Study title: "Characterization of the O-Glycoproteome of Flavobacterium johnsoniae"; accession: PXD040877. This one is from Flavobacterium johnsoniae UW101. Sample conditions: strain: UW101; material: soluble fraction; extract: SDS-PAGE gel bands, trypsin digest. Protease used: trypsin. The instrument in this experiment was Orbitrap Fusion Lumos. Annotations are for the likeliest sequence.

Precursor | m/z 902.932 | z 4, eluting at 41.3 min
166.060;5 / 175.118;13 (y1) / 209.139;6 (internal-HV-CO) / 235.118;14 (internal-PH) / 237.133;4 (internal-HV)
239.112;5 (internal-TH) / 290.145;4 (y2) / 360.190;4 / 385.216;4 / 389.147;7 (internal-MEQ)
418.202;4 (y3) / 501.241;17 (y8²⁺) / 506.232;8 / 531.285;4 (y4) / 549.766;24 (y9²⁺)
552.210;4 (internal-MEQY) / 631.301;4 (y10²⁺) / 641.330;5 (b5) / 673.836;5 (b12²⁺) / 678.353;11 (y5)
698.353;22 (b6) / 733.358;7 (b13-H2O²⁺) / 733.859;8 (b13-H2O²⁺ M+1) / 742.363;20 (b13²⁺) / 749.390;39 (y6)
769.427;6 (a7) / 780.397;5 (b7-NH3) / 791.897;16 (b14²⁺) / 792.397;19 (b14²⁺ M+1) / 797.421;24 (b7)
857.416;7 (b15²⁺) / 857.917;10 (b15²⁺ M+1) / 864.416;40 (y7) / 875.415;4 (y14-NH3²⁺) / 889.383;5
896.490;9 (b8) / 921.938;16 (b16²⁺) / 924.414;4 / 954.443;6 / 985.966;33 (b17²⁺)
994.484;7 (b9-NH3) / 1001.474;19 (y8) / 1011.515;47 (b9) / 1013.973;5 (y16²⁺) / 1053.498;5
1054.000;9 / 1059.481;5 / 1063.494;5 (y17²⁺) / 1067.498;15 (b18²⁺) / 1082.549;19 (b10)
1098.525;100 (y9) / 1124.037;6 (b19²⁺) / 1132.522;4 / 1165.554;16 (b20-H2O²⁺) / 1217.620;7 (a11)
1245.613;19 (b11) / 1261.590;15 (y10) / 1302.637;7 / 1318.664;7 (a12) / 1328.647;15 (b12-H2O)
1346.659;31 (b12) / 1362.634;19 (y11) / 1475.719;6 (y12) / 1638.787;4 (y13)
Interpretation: RQIENGVVDAYTHVMEQYLTYPHDAFLQDR, firm
Chemical formula: C160H238N44O50S
Calculated monoisotopic mass: 3607.7154 Da
Backbone bonds with an ion: 25 of 29
Protein's organism: Flavobacterium johnsoniae
Precursor neutral mass: 3607.699 Da
Residues whose order the peaks leave open: R1-N5